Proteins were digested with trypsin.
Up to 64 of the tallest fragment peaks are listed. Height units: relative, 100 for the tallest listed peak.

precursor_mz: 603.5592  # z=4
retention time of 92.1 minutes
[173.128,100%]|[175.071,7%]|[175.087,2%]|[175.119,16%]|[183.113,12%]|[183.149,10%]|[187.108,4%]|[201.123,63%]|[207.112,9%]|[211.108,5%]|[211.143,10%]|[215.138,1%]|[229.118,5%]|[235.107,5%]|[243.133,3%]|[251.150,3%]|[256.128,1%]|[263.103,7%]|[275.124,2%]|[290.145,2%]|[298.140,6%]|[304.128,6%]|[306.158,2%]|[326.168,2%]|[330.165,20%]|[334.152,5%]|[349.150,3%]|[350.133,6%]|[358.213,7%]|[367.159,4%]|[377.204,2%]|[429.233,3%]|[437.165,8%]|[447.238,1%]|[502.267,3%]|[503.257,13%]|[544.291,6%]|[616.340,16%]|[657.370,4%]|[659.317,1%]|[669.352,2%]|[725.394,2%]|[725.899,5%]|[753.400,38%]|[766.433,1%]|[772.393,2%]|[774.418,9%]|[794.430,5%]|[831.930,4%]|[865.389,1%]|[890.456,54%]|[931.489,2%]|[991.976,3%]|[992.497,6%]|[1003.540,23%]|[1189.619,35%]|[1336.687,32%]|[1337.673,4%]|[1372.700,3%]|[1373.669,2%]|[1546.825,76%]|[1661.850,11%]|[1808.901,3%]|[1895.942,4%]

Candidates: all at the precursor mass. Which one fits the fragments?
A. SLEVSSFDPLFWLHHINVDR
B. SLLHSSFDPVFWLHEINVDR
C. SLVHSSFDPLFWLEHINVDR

(A)
Compare the matched b and y ions: 18 for A, 6 for B and 8 for C.

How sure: 99%
Peak labels:
| m/z | ion |
|---|---|
| 175.119 | y1 +R |
| 290.145 | y2 +D |
| 503.257 | y4 +NV |
| 616.340 | y5 +I |
| 753.400 | y6 +H |
| 377.204 | y6²⁺ |
| 890.456 | y7 +H |
| 1003.540 | y8 +L |
| 1189.619 | y9 +W |
| 1336.687 | y10 +F |
| 725.394 | y11²⁺ +L |
| 1546.825 | y12 +P |
| 1661.850 | y13 +D |
| 1895.942 | y15 +SF |
| 201.123 | b2 +SL |
| 330.165 | b3 +E |
| 429.233 | b4 +V |
| 865.389 | b8 |
| 183.113 | b2-H2O |
| 173.128 | a2 |
| 175.071 | internal SS |
| 183.149 | internal PL-CO |
| 187.108 | internal VS |
| 207.112 | internal SF-CO |
| 211.108 | internal EV-H2O |
| 211.143 | internal PL |
| 215.138 | internal LE-CO |
| 229.118 | internal EV |
| 235.107 | internal SF |
| 243.133 | internal LE |
| 251.150 | internal LH |
| 263.103 | internal FD |
| 275.124 | internal HH |
| 306.158 | internal FW-CO |
| 326.168 | internal DPL |
| 334.152 | internal FW |
| 350.133 | internal SFD |
| 358.213 | internal PLF |
| 437.165 | internal SSFD |
| 447.238 | internal LFW |
| 544.291 | internal PLFW |
| 657.370 | internal PLFWL |
| 794.430 | internal PLFWLH |